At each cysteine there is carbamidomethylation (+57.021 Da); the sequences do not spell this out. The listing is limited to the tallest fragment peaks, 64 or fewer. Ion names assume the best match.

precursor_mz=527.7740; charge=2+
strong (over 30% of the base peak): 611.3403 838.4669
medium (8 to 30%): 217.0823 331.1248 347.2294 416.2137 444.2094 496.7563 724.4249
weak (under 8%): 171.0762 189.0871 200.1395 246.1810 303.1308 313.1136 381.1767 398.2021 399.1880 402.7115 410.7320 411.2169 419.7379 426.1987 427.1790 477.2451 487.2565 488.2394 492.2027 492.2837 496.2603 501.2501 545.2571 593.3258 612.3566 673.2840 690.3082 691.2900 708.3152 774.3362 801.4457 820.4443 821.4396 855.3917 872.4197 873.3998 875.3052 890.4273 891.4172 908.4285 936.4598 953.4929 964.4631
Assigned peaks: 189.09: a2, 217.08: b2, 246.18: y2, 303.13: a3, 313.11: b3-H2O, 331.12: b3, 347.23: y3, 410.73: y7-H2O++, 416.21: a4, 419.74: y7++, 426.20: b4-H2O, 427.18: b4-NH3, 444.21: b4, 492.28: y4-H2O, 545.26: b5, 593.33: y5-H2O, 611.34: y5, 690.31: b6-H2O, 691.29: b6-NH3, 708.32: b6, 724.42: y6, 821.44: y7-NH3, 838.47: y7, 890.43: b8-H2O, 891.42: b8-NH3, 908.43: b8, 936.46: y8-NH3, 953.49: y8
Match: TDNITYTVK
Assignment confidence: secure, 99%
Mods: none; Molecular formula: C46H75N11O17; Theoretical neutral mass: 1053.5342 Da; Precursor mass error: -0.8 ppm; Intensity explained: 82%; Backbone bonds with an ion: 8 of 8; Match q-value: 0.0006; Organism: Plasmodium falciparum; Peptide ends: one end was not made by the enzyme

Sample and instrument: This one is from Plasmodium falciparum 3D7. Recorded for this sample: material: schizonts (in human erythrocytes); extract: anti-HA immunoprecipitate, SDS-PAGE gel band; fraction: gel band I. The digestion used trypsin. Fragmentation: CID; instrument: Orbitrap Fusion Lumos.